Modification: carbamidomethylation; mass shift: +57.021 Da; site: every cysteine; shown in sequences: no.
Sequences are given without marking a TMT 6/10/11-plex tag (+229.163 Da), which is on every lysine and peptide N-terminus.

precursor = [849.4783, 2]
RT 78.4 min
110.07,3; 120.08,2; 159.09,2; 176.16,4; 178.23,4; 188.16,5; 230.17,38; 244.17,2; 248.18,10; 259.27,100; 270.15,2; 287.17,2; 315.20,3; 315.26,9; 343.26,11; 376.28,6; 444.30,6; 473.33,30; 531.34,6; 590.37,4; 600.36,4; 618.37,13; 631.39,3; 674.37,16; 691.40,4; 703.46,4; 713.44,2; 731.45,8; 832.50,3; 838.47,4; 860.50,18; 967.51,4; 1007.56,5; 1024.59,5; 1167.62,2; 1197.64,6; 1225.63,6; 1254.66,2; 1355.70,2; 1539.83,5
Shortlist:
  LTSSIEFW[+31.9898]PK (fairly high, 90%)
Mods: dioxidation on W8
Formula: C74[13C]8H126N14[15N]2O22
Calculated monoisotopic mass: 1696.9442 Da
Precursor mass error: -1.2 ppm
Backbone bonds with an ion: 9 of 9
Species: Bacillus subtilis
Marked peaks: [(120.08, "imm F"), (159.09, "imm W"), (230.17, "cleaved tag"), (315.26, "a1"), (343.26, "b1"), (376.28, "y1"), (444.30, "b2"), (473.33, "y2"), (531.34, "b3"), (590.37, "a4"), (600.36, "b4-H2O"), (618.37, "b4"), (674.37, "y3-NH3"), (691.40, "y3"), (703.46, "a5"), (713.44, "b5-H2O"), (731.45, "b5"), (832.50, "a6"), (838.47, "y4"), (860.50, "b6"), (967.51, "y5"), (1007.56, "b7"), (1167.62, "y7"), (1197.64, "a8"), (1225.63, "b8"), (1254.66, "y8"), (1355.70, "y9")]

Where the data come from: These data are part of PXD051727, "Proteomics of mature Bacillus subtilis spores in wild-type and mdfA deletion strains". The sample was obtained from Bacillus subtilis PY79. Sample details: strain: PY79; material: mature spores; extract: high pH reversed-phase peptide fraction; fraction: 7. Enzyme used for proteolysis: trypsin. The instrument was Orbitrap Fusion.